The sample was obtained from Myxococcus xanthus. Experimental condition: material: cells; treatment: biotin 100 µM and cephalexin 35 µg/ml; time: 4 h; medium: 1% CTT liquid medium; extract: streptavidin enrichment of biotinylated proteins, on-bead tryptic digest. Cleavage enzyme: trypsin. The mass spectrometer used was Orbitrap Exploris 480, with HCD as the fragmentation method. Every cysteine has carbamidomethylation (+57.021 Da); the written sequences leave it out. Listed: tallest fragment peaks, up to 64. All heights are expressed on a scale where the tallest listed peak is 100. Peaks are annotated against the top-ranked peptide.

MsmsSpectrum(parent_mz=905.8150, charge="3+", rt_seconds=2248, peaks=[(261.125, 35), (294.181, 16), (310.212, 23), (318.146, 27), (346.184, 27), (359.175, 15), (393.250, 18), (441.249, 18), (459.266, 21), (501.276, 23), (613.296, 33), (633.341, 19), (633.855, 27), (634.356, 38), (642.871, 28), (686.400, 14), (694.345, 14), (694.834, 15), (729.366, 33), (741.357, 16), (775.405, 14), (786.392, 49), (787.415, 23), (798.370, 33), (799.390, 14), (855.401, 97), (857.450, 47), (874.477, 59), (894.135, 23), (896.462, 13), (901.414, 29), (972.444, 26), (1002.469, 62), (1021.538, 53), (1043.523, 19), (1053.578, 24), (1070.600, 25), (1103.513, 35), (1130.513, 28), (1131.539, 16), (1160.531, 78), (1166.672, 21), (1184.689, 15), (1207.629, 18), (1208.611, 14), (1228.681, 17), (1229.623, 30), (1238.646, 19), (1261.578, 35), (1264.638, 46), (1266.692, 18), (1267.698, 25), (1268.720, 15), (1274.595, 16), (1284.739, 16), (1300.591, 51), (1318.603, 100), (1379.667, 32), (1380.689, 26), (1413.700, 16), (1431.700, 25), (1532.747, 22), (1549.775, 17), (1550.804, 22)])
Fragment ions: 294.18 (y2), 310.21 (int. PVL), 441.25 (y3), 613.30 (y5), 633.86 (b13-H2O++), 634.36 (b13-NH3++), 642.87 (b13++), 741.36 (y6), 775.41 (b8), 798.37 (y7), 855.40 (y8), 857.45 (b9-NH3), 874.48 (b9), 1002.47 (y9), 1053.58 (b11-NH3), 1070.60 (b11), 1103.51 (y10), 1160.53 (y11), 1166.67 (b12-NH3), 1261.58 (y12), 1267.70 (b13-NH3), 1284.74 (b13), 1300.59 (y13-H2O), 1318.60 (y13), 1431.70 (y14), 1532.75 (y15)
Best candidate: QLGGSGFKVPVLTLGTGTFGGQGDFFK
ID confidence: high, 90%
Modifications: none
Molecular formula: C126H191N31O36
Mass error: +6.0 ppm
Backbone bonds with an ion: 16 of 26
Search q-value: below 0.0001
Observed mass: 2714.423 Da
Likely co-fragmented peptide: M[Oxidation]LGLDGWFSTNILGNR (2+), giving 261.13 (b2), 318.15 (b3), 346.18 (y3), 459.27 (y4), 1021.54 (y9), 1207.63 (y10), 1264.64 (y11), 1379.67 (y12), 1549.78 (y14)